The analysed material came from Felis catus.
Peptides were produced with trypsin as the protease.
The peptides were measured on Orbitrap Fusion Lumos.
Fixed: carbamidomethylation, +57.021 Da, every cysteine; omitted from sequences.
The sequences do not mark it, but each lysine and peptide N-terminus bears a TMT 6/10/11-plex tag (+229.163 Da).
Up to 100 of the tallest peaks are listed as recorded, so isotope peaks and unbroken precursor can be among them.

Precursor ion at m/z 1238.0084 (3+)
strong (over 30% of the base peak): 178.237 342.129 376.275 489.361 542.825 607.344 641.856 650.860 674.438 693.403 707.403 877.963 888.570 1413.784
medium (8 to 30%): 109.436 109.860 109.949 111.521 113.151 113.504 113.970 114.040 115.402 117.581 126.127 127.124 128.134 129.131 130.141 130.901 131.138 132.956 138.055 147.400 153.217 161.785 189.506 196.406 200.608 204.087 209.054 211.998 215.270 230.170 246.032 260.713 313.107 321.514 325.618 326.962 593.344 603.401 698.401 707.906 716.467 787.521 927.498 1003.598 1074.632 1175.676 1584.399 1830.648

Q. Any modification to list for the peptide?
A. No modifications to list.

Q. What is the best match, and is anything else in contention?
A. KEPVGDESIPEDVLNLDDLTADTLANLK [99%]

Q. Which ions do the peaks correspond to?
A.
tag reporter 126.127
tag reporter 127.124
tag reporter 128.134
tag reporter 129.131
tag reporter 130.141
tag reporter 131.138
intact tag 230.170
internal-PED 342.129
y1 376.275
y2 489.361
b6^2+ 542.825
y3 603.401
b7^2+ 607.344
b8-H2O^2+ 641.856
b8^2+ 650.860
y4 674.438
b9-H2O^2+ 698.401
b9^2+ 707.403
b9^2+ iso1 707.906
b2 716.467
y5 787.521
b12^2+ 877.963
y6 888.570
b13^2+ 927.498
y7 1003.598
y8 1074.632
y9 1175.676
b9 1413.784

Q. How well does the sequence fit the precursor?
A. Calculation gives m/z 1238.0098, hence an error of -1.1 ppm.